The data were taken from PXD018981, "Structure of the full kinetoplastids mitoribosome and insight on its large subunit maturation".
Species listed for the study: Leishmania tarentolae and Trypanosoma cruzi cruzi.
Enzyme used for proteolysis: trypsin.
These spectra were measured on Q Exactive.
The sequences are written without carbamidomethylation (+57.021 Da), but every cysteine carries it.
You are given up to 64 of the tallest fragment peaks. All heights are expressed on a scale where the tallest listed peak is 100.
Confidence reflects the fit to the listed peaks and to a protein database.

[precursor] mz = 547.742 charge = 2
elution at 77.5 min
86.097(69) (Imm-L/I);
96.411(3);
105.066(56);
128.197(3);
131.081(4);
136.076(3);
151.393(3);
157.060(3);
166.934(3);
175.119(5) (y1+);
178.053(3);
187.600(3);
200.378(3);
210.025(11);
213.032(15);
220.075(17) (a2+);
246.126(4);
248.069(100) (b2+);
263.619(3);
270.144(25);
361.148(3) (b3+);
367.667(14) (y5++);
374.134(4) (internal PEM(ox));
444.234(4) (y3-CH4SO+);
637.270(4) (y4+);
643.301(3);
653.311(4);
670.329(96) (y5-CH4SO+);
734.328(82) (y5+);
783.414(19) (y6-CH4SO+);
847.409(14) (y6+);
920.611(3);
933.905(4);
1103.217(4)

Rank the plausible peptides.
SCIPEM(ox)WR
Estimated confidence: 98%
Could also be: none

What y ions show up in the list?
y1, y4, y5 and y6.